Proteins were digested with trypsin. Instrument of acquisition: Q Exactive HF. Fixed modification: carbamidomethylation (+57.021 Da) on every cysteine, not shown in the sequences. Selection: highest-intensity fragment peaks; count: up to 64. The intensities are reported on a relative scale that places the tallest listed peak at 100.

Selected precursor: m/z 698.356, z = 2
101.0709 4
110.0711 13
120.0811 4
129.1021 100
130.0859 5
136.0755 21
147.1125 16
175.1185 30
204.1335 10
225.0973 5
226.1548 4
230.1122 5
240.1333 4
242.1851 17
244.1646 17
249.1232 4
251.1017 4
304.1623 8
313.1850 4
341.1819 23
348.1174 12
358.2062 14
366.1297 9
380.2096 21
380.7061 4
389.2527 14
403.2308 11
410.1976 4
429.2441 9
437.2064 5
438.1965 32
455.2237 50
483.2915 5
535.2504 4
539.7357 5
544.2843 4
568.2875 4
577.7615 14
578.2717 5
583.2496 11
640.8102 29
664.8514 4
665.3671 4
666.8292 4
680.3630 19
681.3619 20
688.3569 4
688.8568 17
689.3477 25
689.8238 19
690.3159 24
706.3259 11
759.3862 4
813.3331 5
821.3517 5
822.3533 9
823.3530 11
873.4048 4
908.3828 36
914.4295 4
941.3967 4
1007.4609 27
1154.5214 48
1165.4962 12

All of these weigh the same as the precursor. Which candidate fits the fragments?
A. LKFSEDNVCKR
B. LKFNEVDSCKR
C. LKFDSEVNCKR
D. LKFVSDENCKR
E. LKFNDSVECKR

Final answer: D, LKFVSDENCKR.

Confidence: 0.99
Annotated peaks: 120.08 [imm F]; 175.12 [y1]; 242.19 [b2]; 389.25 [b3]; 577.76 [y9++]; 689.35 [parent-H2O++]; 706.33 [y5]; 821.35 [y6]; 908.38 [y7]; 1007.46 [y8]; 1154.52 [y9]